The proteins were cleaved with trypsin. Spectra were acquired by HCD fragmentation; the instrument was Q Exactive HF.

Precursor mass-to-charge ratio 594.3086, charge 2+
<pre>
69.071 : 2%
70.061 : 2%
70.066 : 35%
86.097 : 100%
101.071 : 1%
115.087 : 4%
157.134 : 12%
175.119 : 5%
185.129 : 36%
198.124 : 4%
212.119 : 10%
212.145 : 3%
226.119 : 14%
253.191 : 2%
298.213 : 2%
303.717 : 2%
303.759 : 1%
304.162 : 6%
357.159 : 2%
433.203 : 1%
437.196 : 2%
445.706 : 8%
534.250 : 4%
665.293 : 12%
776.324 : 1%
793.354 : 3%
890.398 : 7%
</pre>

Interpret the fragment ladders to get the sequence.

The precursor at m/z 594.3086, charge 2+, has a neutral mass of 1186.603 Da.

y ladder from the C-terminus, baseline water + proton = 19.018:
y1 175.119: +156.101 = R
y2 304.162: +129.043 = E
y3 433.203: +129.041 = E
y4 534.250: +101.047 = T
y5 665.293: +131.043 = M
y6 793.354: +128.061 = Q
y7 890.398: +97.044 = P
Gap between the last y ion and the whole peptide (MH+): 297.21 = a stretch that the mass alone does not identify

b ladder, read from the N-terminal end, beginning with a proton (1.007):
b2 185.129: +184.122 = tentatively A + L/I, order unknown
b3 298.213: +113.084 = L/I

These singly charged ions give only part of the sequence: [gap 184.122]LPQMTEER. L = Leu or Ile.

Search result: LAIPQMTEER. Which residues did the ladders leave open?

- LA: calculated 184.121, observed 184.122
Calculated mass 1186.602 Da; observed 1186.603 Da.

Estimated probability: 0.99
Ion assignments: 70.066 -> Imm-P, 86.097 -> Imm-L/I, 101.071 -> Imm-Q, 157.134 -> a2, 175.119 -> y1, 185.129 -> b2, 198.124 -> int PQ-CO, 226.119 -> int PQ, 298.213 -> b3, 304.162 -> y2, 357.159 -> int PQM, 433.203 -> y3, 437.196 -> y7-NH3 2+, 445.706 -> y7 2+, 534.250 -> y4, 665.293 -> y5, 776.324 -> y6-NH3, 793.354 -> y6, 890.398 -> y7